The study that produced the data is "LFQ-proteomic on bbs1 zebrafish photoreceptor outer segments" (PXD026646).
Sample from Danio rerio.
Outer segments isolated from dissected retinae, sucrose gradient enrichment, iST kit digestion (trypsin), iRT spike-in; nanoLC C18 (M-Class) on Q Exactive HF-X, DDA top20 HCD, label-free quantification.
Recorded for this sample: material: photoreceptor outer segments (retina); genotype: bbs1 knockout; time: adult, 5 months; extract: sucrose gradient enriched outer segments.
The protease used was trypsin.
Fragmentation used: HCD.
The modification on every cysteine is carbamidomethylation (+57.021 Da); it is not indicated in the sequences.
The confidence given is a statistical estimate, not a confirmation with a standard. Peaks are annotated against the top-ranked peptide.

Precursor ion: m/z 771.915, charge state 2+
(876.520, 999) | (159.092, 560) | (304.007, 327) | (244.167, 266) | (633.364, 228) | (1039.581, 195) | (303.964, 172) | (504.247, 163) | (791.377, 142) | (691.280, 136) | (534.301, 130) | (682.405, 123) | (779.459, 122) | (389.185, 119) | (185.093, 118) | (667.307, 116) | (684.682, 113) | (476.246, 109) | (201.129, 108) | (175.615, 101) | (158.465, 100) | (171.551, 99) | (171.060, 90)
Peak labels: 876.52 = y8; 244.17 = y2; 633.36 = internal-PPPLEV; 1039.58 = y9; 504.25 = b5; 682.41 = y6; 779.46 = y7; 185.09 = b2; 667.31 = b6
Match: PSTFAYPPPLEVPK
ID confidence: highly likely, 90%
PTMs: none
Molecular formula: C75H111N15O20
Theoretical neutral mass: 1541.8130 Da
From protein: 26S proteasome non-ATPase regulatory subunit 1 (psmd1, F1QK93)
Observed mass: 1541.815 Da
Order not fixed by the main ion series: P1-S2, T3-A5, P9-V12, P13-K14